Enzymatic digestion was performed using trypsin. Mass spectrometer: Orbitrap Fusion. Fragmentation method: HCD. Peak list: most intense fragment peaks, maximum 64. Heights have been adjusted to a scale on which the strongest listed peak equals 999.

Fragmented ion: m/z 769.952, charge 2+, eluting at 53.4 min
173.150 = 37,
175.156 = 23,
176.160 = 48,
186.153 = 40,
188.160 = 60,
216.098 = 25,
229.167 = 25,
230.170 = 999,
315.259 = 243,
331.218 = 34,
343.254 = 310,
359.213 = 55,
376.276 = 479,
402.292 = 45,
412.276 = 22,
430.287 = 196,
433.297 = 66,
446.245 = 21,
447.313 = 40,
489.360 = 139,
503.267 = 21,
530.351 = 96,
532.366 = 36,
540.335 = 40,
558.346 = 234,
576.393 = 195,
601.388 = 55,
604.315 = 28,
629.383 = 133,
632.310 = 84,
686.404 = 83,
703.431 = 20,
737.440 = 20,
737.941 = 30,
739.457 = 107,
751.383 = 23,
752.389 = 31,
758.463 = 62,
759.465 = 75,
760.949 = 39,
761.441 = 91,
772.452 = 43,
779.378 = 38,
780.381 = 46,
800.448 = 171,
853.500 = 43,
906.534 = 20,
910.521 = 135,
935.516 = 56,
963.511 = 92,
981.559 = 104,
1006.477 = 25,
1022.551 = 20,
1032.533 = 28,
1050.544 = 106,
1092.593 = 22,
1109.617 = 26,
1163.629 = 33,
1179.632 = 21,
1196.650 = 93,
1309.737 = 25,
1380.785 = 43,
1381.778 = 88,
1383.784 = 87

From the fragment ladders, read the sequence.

The precursor at m/z 769.952 with charge 2+ has a neutral mass of 1537.889 Da.

y ladder (C-terminus first), start = water + proton (19.018):
y1 376.276: +357.258 = K(+229.16)
y2 489.360: +113.084 = L/I
y3 576.393: +87.033 = S
y4 739.457: +163.064 = Y
y5 853.500: +114.043 = N
y6 910.521: +57.021 = G
y7 981.559: +71.038 = A
y8 1109.617: +128.058 = Q
y9 1196.650: +87.033 = S
From the final y ion to the whole peptide (MH+): 342.25 = L/I with the terminal +229.16

The b ions, taken from the N-terminus, build up from a proton (1.007):
b1 343.254: +342.247 = L/I with the terminal +229.16
b2 430.287: +87.033 = S
b3 558.346: +128.059 = Q
b4 629.383: +71.037 = A
b5 686.404: +57.021 = G
b6 800.448: +114.044 = N
b7 963.511: +163.063 = Y
b8 1050.544: +87.033 = S
b9 1163.629: +113.085 = L/I
Final b -> MH+ less water: 357.26 = K(+229.16)

Assigned peptide [TMT6plex]-LSQAGNYSIK[TMT6plex], theoretical mass 1537.887 Da. Note that the steps do not separate L from I.

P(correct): 99%
Fragment assignments:
216.10  int SQ
230.17  cleaved tag
315.26  a1
343.25  b1
376.28  y1
402.29  a2
412.28  b2-H2O
430.29  b2
489.36  y2
530.35  a3
540.34  b3-H2O
558.35  b3
576.39  y3
601.39  a4
629.38  b4
686.40  b5
739.46  y4
760.95  p-H2O++
761.44  p-NH3++
772.45  a6
800.45  b6
853.50  y5
910.52  y6
935.52  a7
963.51  b7
981.56  y7
1022.55  a8
1032.53  b8-H2O
1050.54  b8
1092.59  y8-NH3
1109.62  y8
1163.63  b9
1179.63  y9-NH3
1196.65  y9
Apparently also in the isolation window: [TMT6plex]-ESGEFPEVGK[TMT6plex]/2 at m/z 768.92, with y2 433.30, b2 446.25, b3 503.27, y3 532.37, b4 632.31, y5 758.46, b5 779.38